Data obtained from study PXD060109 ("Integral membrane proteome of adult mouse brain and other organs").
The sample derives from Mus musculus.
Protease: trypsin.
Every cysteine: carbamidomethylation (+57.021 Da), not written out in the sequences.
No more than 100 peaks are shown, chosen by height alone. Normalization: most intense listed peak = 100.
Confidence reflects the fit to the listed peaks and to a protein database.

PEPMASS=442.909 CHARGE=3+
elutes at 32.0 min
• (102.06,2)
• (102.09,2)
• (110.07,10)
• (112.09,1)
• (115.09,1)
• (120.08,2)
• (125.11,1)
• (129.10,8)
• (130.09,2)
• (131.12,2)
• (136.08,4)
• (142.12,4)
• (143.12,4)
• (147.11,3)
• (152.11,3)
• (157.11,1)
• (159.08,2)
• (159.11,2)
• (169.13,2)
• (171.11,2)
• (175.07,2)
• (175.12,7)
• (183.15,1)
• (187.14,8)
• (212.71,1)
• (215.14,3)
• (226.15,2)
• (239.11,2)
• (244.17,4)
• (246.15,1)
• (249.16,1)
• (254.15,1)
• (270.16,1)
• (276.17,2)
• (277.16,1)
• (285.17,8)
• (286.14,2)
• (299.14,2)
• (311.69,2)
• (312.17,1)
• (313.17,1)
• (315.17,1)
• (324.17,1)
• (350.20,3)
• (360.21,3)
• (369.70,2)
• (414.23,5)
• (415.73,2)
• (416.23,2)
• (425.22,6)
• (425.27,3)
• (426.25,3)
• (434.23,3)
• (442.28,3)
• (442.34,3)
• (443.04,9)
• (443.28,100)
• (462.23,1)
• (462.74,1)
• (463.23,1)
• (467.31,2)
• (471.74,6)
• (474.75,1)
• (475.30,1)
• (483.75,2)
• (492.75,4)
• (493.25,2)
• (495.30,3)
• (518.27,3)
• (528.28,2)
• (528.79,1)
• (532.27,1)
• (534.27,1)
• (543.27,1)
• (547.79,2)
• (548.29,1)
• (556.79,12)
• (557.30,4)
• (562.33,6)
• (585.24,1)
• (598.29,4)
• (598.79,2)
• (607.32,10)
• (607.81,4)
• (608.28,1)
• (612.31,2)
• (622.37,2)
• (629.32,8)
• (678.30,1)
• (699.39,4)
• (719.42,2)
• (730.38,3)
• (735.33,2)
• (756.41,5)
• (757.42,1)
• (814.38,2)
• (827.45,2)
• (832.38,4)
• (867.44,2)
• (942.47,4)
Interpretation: LTGLDAGHSATRK
Assignment confidence: 0.99
Modified residues: none; Chemical formula: C55H95N19O19; Theoretical neutral mass: 1325.7052 Da; Cleavages seen: 11 of 12; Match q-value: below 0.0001; Source protein: Sulfate anion transporter 1 (Slc26a1, P58735); Location: 566-578; Residues whose order the peaks leave open: T11-R12
Ions assigned:
110.07: immonium H
112.09: immonium R-NH3
129.10: y1-H2O
130.09: y1-NH3
147.11: y1
187.14: a2
215.14: b2
244.17: a3
254.15: b3-H2O
286.14: int(GLD)
350.20: y6++
369.70: y7-H2O++
414.23: y8++
462.23: b10++
462.74: y9-H2O++
471.74: y9++
475.30: y4
528.28: y10++
547.79: y11-H2O++
556.79: y11++
562.33: y5
607.32: y12++
607.81: y12++ isotope
699.39: y6
756.41: y7
757.42: y7 isotope
827.45: y8
942.47: y9